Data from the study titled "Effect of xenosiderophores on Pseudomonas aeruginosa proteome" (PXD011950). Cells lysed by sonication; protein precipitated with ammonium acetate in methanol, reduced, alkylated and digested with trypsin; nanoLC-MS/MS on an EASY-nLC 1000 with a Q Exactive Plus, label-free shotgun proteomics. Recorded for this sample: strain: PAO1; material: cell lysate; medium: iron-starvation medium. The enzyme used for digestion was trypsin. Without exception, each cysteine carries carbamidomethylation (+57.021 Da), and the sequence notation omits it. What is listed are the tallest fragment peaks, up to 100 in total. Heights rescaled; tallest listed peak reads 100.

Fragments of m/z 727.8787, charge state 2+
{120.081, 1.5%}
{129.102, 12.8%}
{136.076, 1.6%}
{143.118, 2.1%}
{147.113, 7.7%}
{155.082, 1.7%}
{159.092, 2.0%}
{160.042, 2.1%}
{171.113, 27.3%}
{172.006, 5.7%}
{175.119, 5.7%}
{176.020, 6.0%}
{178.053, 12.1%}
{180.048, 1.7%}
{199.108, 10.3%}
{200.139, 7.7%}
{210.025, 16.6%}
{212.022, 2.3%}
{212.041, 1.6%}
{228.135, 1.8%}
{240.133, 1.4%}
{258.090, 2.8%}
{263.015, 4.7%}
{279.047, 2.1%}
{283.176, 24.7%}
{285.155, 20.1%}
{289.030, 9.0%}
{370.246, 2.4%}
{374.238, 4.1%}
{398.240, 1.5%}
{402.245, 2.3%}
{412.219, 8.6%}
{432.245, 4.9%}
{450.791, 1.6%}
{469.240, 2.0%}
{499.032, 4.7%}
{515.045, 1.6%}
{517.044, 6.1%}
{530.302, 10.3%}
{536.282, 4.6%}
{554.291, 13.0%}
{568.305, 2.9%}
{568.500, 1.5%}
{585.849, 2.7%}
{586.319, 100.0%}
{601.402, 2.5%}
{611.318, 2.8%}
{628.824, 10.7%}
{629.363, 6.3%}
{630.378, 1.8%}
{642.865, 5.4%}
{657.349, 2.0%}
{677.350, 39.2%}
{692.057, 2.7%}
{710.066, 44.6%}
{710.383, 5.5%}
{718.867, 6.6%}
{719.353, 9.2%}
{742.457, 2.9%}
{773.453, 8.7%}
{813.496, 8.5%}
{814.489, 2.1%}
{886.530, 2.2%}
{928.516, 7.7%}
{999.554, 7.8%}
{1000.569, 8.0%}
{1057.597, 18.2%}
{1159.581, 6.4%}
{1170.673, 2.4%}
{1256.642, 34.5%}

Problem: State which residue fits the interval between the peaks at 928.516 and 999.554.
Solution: The difference is 71.038, which corresponds to alanine (A), residue mass 71.037.

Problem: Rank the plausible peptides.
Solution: TPPCADALVGAGVAR
ID confidence: confident

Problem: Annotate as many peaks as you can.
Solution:
a2: 171.113
y1: 175.119
b2: 199.108
VGA internal: 228.135
y4: 402.245
y6: 530.302
y13^2: 628.824
y7: 629.363
y14^2: 677.350
parent-H2O^2: 718.867
parent-NH3^2: 719.353
y8: 742.457
y9: 813.496
y10: 928.516
y11: 999.554
y12: 1159.581
y13: 1256.642
Likely also present: VANLGNLGDKVNIK/2 at m/z 727.92, with y1 147.113, b3 285.155, y3 374.238, b4 398.240, y5 601.402, y7 773.453, y8 886.530, y10 1057.597